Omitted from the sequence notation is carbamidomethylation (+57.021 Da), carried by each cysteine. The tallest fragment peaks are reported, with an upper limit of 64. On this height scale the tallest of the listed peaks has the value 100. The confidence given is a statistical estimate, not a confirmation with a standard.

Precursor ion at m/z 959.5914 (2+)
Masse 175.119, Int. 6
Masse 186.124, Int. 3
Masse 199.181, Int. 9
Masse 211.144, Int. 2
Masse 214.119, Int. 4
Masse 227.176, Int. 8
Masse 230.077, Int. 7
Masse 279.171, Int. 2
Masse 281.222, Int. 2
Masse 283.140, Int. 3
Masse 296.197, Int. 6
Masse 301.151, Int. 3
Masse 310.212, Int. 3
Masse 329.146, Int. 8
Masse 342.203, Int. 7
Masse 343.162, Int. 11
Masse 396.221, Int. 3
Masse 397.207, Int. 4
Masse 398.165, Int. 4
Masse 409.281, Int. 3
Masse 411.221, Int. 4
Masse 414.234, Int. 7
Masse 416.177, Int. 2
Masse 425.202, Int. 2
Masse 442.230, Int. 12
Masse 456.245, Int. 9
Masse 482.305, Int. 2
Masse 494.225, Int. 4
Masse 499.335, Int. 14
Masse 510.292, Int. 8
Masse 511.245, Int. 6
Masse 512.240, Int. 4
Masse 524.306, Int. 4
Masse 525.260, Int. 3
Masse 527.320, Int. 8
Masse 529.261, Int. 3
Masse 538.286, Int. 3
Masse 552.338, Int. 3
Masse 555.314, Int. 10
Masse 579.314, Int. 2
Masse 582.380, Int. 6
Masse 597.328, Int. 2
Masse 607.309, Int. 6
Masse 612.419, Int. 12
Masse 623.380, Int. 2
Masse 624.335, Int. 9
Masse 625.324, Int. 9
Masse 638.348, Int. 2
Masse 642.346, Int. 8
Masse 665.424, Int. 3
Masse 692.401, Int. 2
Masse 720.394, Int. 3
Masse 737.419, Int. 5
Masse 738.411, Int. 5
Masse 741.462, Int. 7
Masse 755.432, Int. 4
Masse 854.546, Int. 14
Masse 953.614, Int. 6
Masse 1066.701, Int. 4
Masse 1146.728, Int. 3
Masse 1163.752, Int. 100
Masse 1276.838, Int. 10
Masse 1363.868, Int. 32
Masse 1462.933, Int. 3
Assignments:
175.119: y1
499.335: y4
612.419: y5
741.462: y6
854.546: y7
953.614: y8
1066.701: y9
1163.752: y10
582.380: y10(2+)
1276.838: y11
1363.868: y12
1462.933: y13
227.176: b2
342.203: b3
456.245: b4
555.314: b5
642.346: b6
755.432: b7
482.305: y4-NH3
1146.728: y10-NH3
538.286: b5-NH3
624.335: b6-H2O
625.324: b6-NH3
737.419: b7-H2O
738.411: b7-NH3
199.181: a2
527.320: a5
186.124: int NV-CO
211.144: int LP
214.119: int NV
230.077: int DN
283.140: int NVS-H2O
301.151: int NVS
310.212: int PLV
329.146: int DNV
343.162: int LDN
414.234: int NVSL
416.177: int DNVS
442.230: int LDNV
552.338: int PLVLE
665.424: int PLVLEL
Possible peptides:
* ILDNVSLPLVLELPVKR: 99%
Mods: none | Theoretical neutral mass: 1917.1663 Da | Precursor error: +1.0 ppm | Precursor neutral mass: 1917.168 Da

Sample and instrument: Conditions of this sample: run type: standard. Ions fragmented via HCD. Material: synthetic peptides.